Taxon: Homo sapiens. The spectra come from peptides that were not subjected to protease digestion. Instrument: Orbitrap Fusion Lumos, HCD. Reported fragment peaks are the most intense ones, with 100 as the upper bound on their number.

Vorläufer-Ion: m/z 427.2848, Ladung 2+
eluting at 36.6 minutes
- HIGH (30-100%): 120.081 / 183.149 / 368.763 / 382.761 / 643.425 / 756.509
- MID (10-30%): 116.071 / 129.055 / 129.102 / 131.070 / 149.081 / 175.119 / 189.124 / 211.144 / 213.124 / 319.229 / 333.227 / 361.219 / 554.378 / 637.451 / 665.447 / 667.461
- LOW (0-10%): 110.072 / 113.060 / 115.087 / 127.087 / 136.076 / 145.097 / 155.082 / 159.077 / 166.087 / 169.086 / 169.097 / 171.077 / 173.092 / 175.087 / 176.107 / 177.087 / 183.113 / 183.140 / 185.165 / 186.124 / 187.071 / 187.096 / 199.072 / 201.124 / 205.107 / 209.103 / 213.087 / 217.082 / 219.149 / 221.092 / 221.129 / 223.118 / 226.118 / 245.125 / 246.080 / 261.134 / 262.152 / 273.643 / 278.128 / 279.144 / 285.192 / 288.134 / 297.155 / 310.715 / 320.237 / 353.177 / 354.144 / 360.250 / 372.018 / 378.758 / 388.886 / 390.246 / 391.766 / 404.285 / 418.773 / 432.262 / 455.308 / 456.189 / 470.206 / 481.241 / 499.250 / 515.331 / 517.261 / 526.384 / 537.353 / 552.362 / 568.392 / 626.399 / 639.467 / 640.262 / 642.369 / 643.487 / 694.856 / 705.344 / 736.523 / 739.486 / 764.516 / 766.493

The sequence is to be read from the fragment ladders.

A precursor at m/z 427.2848 with charge 2+ means a neutral mass of 852.555 Da.

y ions read from the C-terminal end; the starting point is water plus a proton (19.018):
y2 189.124: +170.106 = possibly A + V, or G + L/I (order not shown)
y 515.331: +326.207 = residues not identified by this step
y 643.425: +128.094 = K
y 756.509: +113.084 = L/I
Last y ion to MH+: 97.05 = P

For the b series, read from the N-terminus and start from a proton (1.007):
b2 211.144: +210.137 = possibly L/I + P (order not shown)
b 552.362: +341.218 = residues not identified by this step
b 665.447: +113.085 = L/I
b 764.516: +99.069 = V
MH+ - H2O - last b ion: 71.04 = A

Between the cleavages of b 552.362 and y 515.331, by the precursor mass: 213.12 = possibly G + R, or N + V (order not shown)

Putting the steps together: PLK[gap 213.12]LVA. This is not a full sequence. Mass does not tell L from I, so L stands for either.

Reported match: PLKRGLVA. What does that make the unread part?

The gap of 213.12 is RG, calculated 213.123.
Total: 852.555 Da calculated, 852.555 Da from the precursor.

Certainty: very high, 99%
Identified fragments: 643.425 -> y6; 756.509 -> y7; 382.761 -> b7²⁺; 183.149 -> a2; 665.447 -> b6; 637.451 -> a6; 333.227 -> b6²⁺; 189.124 -> y2; 211.144 -> b2; 515.331 -> y5; 764.516 -> b7; 378.758 -> y7²⁺; 455.308 -> LKRG internal; 736.523 -> a7; 552.362 -> b5; 418.773 -> parent-NH3²⁺; 626.399 -> y6-NH3; 739.486 -> y7-NH3